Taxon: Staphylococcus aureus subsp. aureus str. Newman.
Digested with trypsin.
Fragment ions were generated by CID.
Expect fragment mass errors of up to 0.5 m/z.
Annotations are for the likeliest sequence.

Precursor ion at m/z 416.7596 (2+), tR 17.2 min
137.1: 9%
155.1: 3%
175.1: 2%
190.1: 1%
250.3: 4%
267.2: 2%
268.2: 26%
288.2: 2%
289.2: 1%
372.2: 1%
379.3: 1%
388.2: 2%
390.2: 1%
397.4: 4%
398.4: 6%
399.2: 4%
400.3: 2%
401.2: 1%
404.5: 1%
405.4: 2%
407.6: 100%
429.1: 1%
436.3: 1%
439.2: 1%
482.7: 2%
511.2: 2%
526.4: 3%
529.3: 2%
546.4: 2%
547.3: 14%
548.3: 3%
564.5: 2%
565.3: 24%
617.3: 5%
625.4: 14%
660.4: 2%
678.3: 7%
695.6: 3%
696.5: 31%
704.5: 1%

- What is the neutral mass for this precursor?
  831.505 Da, calculated as (m/z − 1.00728) × 2.

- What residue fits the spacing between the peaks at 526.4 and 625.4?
  The separation is 99.0, consistent with valine (V) at residue mass 99.1.

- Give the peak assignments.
  137.1: y1-18; 155.1: y1; 250.3: y2-18; 268.2: y2; 397.4: y3; 407.6: precursor-18(2+); 436.3: b4; 526.4: y4; 547.3: b5-18; 565.3: b5; 625.4: y5; 660.4: b6-18; 696.5: y6

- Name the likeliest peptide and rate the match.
  K[Label:13C(6)15N(2)]AVEEIK[Label:13C(6)15N(2)]
ID confidence: near certain, 99%
Runners-up: none

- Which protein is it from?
  Large ribosomal subunit protein uL1 (rplA, A6QEJ0), residues 151 to 157.